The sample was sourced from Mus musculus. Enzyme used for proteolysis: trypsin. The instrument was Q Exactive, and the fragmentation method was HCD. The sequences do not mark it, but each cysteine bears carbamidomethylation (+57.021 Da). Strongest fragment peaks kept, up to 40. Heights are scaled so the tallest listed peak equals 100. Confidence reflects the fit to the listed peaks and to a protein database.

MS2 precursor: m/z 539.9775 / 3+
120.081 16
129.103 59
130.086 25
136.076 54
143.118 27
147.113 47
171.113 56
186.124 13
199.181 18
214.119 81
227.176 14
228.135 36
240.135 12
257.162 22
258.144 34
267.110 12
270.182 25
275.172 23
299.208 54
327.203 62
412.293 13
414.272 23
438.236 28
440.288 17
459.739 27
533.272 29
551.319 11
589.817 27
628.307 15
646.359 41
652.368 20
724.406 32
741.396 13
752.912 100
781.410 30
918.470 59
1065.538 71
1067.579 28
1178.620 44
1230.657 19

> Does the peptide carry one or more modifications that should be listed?
No reportable modification.

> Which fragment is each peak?
F immonium at 120.081, y1-H2O at 129.103, y1-NH3 at 130.086, Y immonium at 136.076, a2 at 143.118, y1 at 147.113, b2 at 171.113, internal IL-CO at 199.181, internal GGV at 214.119, internal IL at 227.176, b3 at 228.135, y2-H2O at 257.162, y2-NH3 at 258.144, internal HE at 267.110, internal GVI at 270.182, y2 at 275.172, a4 at 299.208, b4 at 327.203, a5 at 412.293, y3 at 438.236, b5 at 440.288, y7++ at 459.739, y8++ at 533.272, y4 at 551.319, y9++ at 589.817, y10++ at 646.359, y5 at 652.368, y12++ at 724.406, y13++ at 752.912, y6 at 781.410, y7 at 918.470, y8 at 1065.538, y9 at 1178.620

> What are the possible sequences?
* IGGVILFHETLYQK (near certain, 99%)

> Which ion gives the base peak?
The ion observed at m/z 752.912 is y13++. It represents the last 13 residues (GGVILFHETLYQK), charge 2+.

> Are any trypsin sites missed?
There are none.

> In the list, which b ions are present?
b2, b3, b4 and b5.

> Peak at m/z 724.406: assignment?
At m/z 724.406 the ion is y12++, which denotes the last 12 residues (GVILFHETLYQK), charge 2+.